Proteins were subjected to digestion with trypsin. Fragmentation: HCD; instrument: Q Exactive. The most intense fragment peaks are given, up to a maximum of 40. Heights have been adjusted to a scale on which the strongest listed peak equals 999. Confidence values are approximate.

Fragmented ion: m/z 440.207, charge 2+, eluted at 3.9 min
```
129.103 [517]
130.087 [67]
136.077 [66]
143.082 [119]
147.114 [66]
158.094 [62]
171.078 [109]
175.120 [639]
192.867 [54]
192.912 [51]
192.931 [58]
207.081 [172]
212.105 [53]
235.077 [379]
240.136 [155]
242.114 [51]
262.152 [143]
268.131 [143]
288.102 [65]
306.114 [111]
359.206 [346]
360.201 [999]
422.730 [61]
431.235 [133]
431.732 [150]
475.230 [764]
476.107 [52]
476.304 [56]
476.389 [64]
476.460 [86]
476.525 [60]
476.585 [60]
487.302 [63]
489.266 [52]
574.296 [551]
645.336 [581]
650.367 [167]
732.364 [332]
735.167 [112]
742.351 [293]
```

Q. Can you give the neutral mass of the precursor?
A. 878.399 Da, where the mass equals 2 times (m/z − 1.00728).

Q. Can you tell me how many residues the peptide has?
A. Peptide length = 8 residues.

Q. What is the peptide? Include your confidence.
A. M[Oxidation]SAVDGQR
ID confidence: high

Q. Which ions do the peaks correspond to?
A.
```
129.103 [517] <?>
130.087 [67] <?>
136.077 [66] <?>
143.082 [119] <?>
147.114 [66] <?>
158.094 [62] <y(1)-NH3>
171.078 [109] <b(2)-CH4SO>
175.120 [639] <y(1)>
192.867 [54] <?>
192.912 [51] <?>
192.931 [58] <?>
207.081 [172] <a(2)>
212.105 [53] <?>
235.077 [379] <b(2)>
240.136 [155] <?>
242.114 [51] <b(3)-CH4SO>
262.152 [143] <?>
268.131 [143] <?>
288.102 [65] <b(3)-H2O>
306.114 [111] <b(3)>
359.206 [346] <?>
360.201 [999] <y(3)>
422.730 [61] <?>
431.235 [133] <?>
431.732 [150] <?>
475.230 [764] <y(4)>
476.107 [52] <?>
476.304 [56] <?>
476.389 [64] <?>
476.460 [86] <?>
476.525 [60] <?>
476.585 [60] <?>
487.302 [63] <?>
489.266 [52] <?>
574.296 [551] <y(5)>
645.336 [581] <y(6)>
650.367 [167] <?>
732.364 [332] <y(7)>
735.167 [112] <?>
742.351 [293] <?>
```

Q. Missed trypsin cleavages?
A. Missed cleavages: none.

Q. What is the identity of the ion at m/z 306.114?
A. m/z 306.114, ion b(3), the first 3 residues (MSA), charge 1+.